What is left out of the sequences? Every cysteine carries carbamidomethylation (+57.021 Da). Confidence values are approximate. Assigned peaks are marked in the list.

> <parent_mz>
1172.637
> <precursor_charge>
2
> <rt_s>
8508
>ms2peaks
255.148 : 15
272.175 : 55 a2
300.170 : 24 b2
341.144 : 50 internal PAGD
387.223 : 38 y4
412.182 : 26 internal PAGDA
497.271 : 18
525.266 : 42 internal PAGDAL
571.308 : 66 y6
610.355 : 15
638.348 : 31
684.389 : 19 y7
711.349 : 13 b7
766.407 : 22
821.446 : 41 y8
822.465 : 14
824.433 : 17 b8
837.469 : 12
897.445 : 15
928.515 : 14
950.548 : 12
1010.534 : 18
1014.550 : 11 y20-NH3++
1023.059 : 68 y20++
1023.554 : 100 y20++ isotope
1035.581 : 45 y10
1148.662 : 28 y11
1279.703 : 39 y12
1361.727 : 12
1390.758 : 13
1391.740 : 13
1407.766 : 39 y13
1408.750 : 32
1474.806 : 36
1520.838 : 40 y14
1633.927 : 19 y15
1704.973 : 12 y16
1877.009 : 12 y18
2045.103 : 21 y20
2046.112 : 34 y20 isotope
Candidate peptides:
1) WLPAGDALLQMITIHLPSPVTA (prob. 99%)
Elemental formula: C109H174N26O29S | Monoisotopic mass: 2343.2661 Da | Explained intensity: 75% | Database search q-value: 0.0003 | Specificity: one end was not made by the enzyme | Order not shown by the fragments: W1-L2, P3-A4, G5-D6, T13-I14, P17-S18, P19-A22

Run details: In terms of species, the sample is from Cricetulus griseus. Experimental condition: strain: CHO-K1 (monoclonal antibody producing); material: cells; medium: SFM-II; treatment: temperature shift to 31 °C. Digested with trypsin. Instrument: Orbitrap Eclipse (fragmentation by HCD).